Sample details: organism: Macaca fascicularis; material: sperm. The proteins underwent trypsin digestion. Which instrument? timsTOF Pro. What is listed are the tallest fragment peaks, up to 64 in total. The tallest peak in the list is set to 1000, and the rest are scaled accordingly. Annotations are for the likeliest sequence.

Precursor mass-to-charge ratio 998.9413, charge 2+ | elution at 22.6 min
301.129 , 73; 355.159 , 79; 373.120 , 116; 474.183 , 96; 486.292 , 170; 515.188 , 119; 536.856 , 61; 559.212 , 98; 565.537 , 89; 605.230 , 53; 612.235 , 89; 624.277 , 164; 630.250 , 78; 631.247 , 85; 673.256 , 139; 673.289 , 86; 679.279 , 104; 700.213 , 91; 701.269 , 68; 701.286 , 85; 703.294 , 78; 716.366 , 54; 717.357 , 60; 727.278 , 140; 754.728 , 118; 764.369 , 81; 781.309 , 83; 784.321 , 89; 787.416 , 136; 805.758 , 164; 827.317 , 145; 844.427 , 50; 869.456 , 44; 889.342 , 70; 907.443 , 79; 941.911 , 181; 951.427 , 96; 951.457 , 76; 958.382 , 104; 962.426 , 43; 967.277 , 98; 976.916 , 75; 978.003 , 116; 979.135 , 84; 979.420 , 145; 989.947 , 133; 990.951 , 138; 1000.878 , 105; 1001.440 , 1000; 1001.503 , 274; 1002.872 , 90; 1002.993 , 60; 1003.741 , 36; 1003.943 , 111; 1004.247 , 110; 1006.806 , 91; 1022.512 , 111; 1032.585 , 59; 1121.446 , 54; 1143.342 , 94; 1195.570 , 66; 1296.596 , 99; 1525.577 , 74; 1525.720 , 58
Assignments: b3 (373.120); b5 (559.212); b6-H2O (612.235); b6 (630.250); b7 (701.286); y7 (716.366); b8-H2O (784.321); y8 (787.416); y19-NH3 2+ (941.911); b10-H2O (958.382); precursor-H2O 2+ (989.947); y12 (1195.570); y13 (1296.596); y16 (1525.720)
Candidate peptides:
1. PC(+57.02)DVSAATSSAYAGGEGIQR (90%)
Modifications: carbamidomethylation on C2
Calculated mass: 1995.8956 Da
Error: -13.8 ppm
Cleavages seen: 8 of 19
Observed mass: 1995.868 Da
Order not shown by the fragments: P1-D3, S9-Y12, G14-R20